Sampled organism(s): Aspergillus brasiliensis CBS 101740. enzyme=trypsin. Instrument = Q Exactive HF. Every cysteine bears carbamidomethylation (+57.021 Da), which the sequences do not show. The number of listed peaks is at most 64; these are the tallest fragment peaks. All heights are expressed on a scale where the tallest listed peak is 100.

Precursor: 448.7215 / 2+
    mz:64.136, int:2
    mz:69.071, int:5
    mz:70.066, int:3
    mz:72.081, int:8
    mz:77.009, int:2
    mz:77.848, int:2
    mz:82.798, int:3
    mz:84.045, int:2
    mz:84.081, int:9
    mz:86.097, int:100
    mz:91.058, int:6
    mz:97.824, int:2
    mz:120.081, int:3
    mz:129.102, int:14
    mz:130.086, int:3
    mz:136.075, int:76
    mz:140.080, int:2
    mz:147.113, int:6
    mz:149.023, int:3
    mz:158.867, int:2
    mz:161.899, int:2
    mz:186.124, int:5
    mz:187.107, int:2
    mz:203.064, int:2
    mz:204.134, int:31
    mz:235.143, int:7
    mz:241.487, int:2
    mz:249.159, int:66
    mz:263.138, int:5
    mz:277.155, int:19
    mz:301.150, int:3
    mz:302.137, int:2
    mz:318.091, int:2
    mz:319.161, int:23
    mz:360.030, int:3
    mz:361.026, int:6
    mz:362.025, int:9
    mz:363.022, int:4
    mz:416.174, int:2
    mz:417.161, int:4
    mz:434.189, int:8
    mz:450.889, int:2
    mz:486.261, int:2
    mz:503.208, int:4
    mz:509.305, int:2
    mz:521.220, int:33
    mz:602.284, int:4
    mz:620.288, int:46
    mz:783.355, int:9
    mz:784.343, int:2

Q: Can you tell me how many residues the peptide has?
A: 8 residues.

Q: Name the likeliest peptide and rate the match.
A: DSDYVLGK (85%)

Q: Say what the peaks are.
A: 147.113 y1 +K, 204.134 y2 +G, 203.064 b2 +DS, 318.091 b3 +D, 129.102 y1-H2O, 130.086 y1-NH3, 186.124 y2-H2O, 187.107 y2-NH3, 235.143 internal YV-CO, 263.138 internal YV, 72.081 imm V, 84.081 imm K-NH3, 86.097 imm L/I, 136.075 imm Y

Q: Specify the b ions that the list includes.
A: b2 and b3.

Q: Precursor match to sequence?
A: Calc. m/z 448.7216, error -0.3 ppm.

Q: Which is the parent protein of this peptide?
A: ABC transporter domain-containing protein (ASPBRDRAFT_134194, A0A1L9U8Z7), residues 1072 to 1079.

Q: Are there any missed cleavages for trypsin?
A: No missed sites.